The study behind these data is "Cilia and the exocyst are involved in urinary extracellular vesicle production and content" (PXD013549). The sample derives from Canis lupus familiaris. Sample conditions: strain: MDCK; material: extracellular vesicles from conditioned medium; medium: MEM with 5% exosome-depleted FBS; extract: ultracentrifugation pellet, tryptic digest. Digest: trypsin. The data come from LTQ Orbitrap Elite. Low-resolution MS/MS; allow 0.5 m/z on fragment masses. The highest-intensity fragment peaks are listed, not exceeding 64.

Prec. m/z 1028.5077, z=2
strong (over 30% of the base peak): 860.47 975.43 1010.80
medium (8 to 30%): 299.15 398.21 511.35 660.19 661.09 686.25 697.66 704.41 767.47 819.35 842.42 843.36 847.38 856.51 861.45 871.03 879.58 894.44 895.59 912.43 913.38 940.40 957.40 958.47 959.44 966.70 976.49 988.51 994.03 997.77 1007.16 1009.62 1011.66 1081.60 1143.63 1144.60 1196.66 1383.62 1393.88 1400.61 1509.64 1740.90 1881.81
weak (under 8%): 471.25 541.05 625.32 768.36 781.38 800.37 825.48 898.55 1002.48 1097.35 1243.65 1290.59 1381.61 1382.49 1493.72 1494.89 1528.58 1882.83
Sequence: [Carbamidomethyl]-IQVLQQQADDAEERAER - 70%; alternatively something else - 30%
Precursor neutral mass: 2055.001 Da
Fragment ions:
mz,ion
299.15,b2
398.21,b3
511.35,b4
660.19,y5
661.09,y5 iso1
767.47,b6
768.36,b6 iso1
842.42,y7-H2O
843.36,y7-NH3
860.47,y7
861.45,y7 iso1
879.58,y15(2+)
895.59,b7
957.40,y8-H2O
958.47,y8-NH3
959.44,y8-NH3 iso1
966.70,b8
975.43,y8
976.49,y8 iso1
1081.60,b9
1196.66,b10
1400.61,y12-NH3
1528.58,y13-NH3
1881.81,b16
1882.83,b16 iso1